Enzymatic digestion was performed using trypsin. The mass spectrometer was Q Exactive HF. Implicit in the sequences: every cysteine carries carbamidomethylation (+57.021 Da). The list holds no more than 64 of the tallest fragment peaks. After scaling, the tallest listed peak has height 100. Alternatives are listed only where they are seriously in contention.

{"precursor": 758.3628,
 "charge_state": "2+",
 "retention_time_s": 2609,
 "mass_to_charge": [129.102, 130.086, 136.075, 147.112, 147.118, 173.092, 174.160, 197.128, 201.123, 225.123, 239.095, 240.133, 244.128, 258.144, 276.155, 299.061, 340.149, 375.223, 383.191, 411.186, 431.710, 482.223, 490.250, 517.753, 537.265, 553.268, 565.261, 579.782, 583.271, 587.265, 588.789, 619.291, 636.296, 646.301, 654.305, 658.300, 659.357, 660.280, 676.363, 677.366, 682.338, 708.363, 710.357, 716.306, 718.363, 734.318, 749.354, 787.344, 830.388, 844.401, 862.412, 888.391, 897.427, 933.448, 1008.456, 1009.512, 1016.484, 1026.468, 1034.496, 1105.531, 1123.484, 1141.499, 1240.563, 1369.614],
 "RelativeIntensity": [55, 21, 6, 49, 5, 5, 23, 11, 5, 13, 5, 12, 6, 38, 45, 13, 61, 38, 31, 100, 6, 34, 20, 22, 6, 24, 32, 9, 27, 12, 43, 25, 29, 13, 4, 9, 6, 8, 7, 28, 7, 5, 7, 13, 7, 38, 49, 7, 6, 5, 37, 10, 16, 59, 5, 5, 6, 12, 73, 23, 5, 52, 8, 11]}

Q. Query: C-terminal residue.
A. Lysine, i.e. K.

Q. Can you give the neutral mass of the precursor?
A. That works out to 1514.711 Da: (m/z − 1.00728) × 2.

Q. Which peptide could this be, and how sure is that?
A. (-17.03)-QLDAATAKDEDVEK (99%)

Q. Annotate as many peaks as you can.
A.
- 129.102: y1-H2O
- 130.086: y1-NH3
- 147.112: y1
- 173.092: internal-AT
- 197.128: a2
- 225.123: b2
- 244.128: internal-KD
- 258.144: y2-H2O
- 276.155: y2
- 340.149: b3
- 375.223: y3
- 383.191: b8-NH3^2
- 411.186: b4
- 431.710: y7^2
- 482.223: b5
- 490.250: y4
- 517.753: y9^2
- 553.268: y10^2
- 565.261: b6-H2O
- 579.782: y11-H2O^2
- 583.271: b6
- 588.789: y11^2
- 619.291: y5
- 636.296: b7-H2O
- 646.301: y12^2
- 654.305: b7
- 716.306: y6-H2O
- 734.318: y6
- 749.354: precursor-H2O^2
- 844.401: y7-H2O
- 862.412: y7
- 897.427: b9
- 933.448: y8
- 1008.456: b10-H2O
- 1016.484: y9-H2O
- 1026.468: b10
- 1034.496: y9
- 1105.531: y10
- 1123.484: b11-H2O
- 1141.499: b11
- 1240.563: b12
- 1369.614: b13

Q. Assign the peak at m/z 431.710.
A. At m/z 431.710 the ion is y7^2, which denotes the last 7 residues (KDEDVEK), charge 2+.

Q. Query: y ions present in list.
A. y1, y2, y3, y4, y5, y6, y7, y8, y9, y10, y11 and y12.

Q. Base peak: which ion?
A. The peak at m/z 411.186 comes from b4, that is, the first 4 residues (QLDA), charge 1+.